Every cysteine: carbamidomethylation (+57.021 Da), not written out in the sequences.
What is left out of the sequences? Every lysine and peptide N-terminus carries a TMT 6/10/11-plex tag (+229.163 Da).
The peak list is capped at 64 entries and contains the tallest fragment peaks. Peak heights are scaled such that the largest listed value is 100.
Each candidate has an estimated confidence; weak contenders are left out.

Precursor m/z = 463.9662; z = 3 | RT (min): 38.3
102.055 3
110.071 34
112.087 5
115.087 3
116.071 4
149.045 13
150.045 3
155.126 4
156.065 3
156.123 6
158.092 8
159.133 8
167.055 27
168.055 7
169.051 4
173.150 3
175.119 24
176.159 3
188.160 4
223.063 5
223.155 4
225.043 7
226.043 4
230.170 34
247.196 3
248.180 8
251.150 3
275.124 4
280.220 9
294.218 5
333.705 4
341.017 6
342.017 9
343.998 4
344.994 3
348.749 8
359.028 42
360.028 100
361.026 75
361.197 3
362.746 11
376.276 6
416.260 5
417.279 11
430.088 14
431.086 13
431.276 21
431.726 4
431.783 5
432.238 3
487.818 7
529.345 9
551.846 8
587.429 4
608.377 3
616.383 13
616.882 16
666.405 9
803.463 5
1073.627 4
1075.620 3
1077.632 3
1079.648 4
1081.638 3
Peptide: KHHIQLR
Chance of being right: 99%
Close rivals: none in contention
Modifications: only the fixed ones
Chemical formula: C57[13C]8H110N18[15N]2O13
Monoisotopic mass: 1388.8770 Da
Precursor error: -0.2 ppm
Explained intensity: 28%
Cleavages seen: 6 of 6
Interpreted peaks:
230.17,cleaved tag
110.07,immonium H
175.12,y1
431.28,b3^2
362.75,b2^2
529.35,y4
666.41,y5
158.09,y1-NH3
551.85,b5^2
487.82,b4^2
803.46,y6
112.09,immonium R-NH3
416.26,y3
294.22,b1^2
587.43,b1
333.71,y5^2

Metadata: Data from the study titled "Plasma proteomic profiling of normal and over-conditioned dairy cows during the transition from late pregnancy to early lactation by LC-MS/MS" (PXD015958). Sample: Bos taurus. Sample conditions: strain: Holstein; material: blood plasma. Digest: trypsin. The data come from Q Exactive Plus.